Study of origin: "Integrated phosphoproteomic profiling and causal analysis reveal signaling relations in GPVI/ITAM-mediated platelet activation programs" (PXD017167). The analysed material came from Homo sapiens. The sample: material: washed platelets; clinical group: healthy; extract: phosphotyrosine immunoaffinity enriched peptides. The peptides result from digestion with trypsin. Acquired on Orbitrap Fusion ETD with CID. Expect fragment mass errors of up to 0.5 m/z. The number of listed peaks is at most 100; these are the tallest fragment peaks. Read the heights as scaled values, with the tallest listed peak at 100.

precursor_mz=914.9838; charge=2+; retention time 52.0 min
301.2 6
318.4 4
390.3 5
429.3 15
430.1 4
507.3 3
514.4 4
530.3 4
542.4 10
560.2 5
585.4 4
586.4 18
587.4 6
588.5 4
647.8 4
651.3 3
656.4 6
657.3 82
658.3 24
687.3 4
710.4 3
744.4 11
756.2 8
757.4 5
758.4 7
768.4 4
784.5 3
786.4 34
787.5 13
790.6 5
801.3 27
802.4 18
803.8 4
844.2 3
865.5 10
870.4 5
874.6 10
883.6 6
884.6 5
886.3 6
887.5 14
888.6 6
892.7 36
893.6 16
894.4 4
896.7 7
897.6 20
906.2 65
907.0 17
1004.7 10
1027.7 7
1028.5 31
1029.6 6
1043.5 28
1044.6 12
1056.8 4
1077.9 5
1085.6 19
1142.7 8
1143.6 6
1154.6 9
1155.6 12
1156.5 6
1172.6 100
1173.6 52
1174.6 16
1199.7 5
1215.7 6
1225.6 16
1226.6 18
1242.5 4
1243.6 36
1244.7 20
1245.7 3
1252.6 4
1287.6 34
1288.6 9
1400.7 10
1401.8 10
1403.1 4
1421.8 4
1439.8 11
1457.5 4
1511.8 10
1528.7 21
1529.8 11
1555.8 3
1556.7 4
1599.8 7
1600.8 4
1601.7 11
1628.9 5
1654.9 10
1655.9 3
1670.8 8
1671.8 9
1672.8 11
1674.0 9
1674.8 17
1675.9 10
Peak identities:
b1: 301.2
y3: 390.3
b2: 429.3
b2 M+1: 430.1
a3: 514.4
b3: 542.4
y5: 586.4
y5 M+1: 587.4
b4: 657.3
b4 M+1: 658.3
y6: 687.3
y7: 744.4
a5: 758.4
b5-H2O: 768.4
b5: 786.4
b5 M+1: 787.5
y8: 801.3
y8 M+1: 802.4
a6: 887.5
precursor-H2O 2+: 906.2
b7: 1028.5
b7 M+1: 1029.6
y10: 1043.5
y10 M+1: 1044.6
b8: 1085.6
b9: 1142.7
b9 M+1: 1143.6
y11-H2O: 1154.6
y11-NH3: 1155.6
y11-NH3 M+1: 1156.5
y11: 1172.6
y11 M+1: 1173.6
a10: 1215.7
b10-H2O: 1225.6
b10-NH3: 1226.6
b10: 1243.6
b10 M+1: 1244.7
y12: 1287.6
y12 M+1: 1288.6
y13: 1400.7
y13 M+1: 1401.8
b12-H2O: 1421.8
b12: 1439.8
y14: 1528.7
y14 M+1: 1529.8
b14: 1654.9
b14 M+1: 1655.9
Match: [TMT6plex]-AQLDEELGGTPVQSR - 99%
Modifications: a TMT 6/10/11-plex tag on the N-terminus; Chemical formula: C74[13C]4H130N21[15N]O28; Calculated monoisotopic mass: 1827.9529 Da; Bond coverage: 11 of 14; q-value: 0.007; Source protein: Gelsolin (GSN, P06396); Position in protein: 511-525; Neutral mass: 1827.953 Da; Termini: one end was not made by the enzyme